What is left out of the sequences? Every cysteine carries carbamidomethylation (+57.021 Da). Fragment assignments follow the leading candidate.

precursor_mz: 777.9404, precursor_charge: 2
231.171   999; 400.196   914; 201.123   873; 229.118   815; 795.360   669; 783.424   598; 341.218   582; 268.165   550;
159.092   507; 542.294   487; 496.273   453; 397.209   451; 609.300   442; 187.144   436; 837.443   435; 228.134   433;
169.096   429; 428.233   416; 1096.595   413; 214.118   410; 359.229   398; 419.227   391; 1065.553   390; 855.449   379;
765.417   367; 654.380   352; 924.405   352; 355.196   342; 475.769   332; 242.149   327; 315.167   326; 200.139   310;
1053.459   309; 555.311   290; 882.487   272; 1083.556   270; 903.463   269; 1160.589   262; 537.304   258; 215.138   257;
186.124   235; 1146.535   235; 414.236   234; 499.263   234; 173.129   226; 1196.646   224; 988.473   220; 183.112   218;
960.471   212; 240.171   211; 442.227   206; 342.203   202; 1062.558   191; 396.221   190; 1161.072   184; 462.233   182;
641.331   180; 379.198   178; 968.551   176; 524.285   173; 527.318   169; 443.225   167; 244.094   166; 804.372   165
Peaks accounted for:
231.17  y2
359.23  y3
229.12  b2
397.21  b4
496.27  b5
783.42  b8
882.49  b9
1083.56  b11
1196.65  b12
341.22  y3-H2O
342.20  y3-NH3
379.20  b4-H2O
765.42  b8-H2O
1065.55  b11-H2O
201.12  a2
268.17  internal PAV
315.17  internal NSI
355.20  internal PAVS
414.24  internal SIVN
442.23  internal PAVSS
443.23  internal NSIQ
555.31  internal PAVSSI
Possible identities:
* VEPAVSSIVNSIQVL (near certain)
Modifications: none; Formula: C69H119N17O23; Precursor error: -0.1 ppm; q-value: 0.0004; Observed mass: 1553.866 Da; Termini: one end was not made by the enzyme; Order not fixed by the main ion series: V1-E2, P3-A4, S6-I8, N10-S11, V14-L15

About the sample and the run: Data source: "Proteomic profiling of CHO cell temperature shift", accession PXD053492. Source organism: Cricetulus griseus. Sample details: strain: CHO-K1 (monoclonal antibody producing); material: cells; medium: SFM-II; treatment: 37 °C (no shift). Enzyme: trypsin. Instrument: Orbitrap Eclipse (fragmentation by HCD).